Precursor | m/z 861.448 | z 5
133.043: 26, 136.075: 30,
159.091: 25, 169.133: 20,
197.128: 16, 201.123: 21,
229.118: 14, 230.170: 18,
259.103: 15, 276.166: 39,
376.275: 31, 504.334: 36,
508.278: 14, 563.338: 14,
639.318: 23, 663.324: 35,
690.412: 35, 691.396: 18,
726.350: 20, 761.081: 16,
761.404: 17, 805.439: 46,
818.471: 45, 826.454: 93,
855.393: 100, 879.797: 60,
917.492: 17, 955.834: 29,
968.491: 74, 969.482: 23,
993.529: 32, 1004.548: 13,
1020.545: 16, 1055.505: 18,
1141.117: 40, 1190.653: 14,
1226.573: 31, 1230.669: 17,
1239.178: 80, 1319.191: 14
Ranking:
1) [TMT6plex]-MFMSELSGNVIDIC[Carbamidomethyl]PVGALTSK[TMT6plex]PYAFTARPWETR 90%
Molecular formula: C188[13C]8H306N46[15N]2O54S3
Intensity explained: 69%
Protein's organism: Mus musculus
Interpreted peaks: imm C(cam) 133.04; imm Y 136.08; imm W 159.09; internal PV-CO 169.13; internal PV 197.13; internal LS 201.12; internal ID 229.12; tag ion 230.17; internal SGN 259.10; y2+ 276.17; b2+ 508.28; b3+ 639.32; b4+ 726.35; y18+++ 761.08; y20+++ 826.45; b5+ 855.39; y21+++ 879.80; y22+++ 917.49; y23+++ 955.83; y24+++ 993.53; y15++ 1020.55; b7+ 1055.51; y18++ 1141.12; y19++ 1190.65; b9+ 1226.57; y20-NH3++ 1230.67; y20++ 1239.18; y21++ 1319.19

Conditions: Biological source: Mus musculus. Sample details: strain: C57BL/6N; sex: male and female mixed in TMT set. Enzyme: trypsin. Spectra were recorded on Orbitrap Exploris 240 using HCD fragmentation.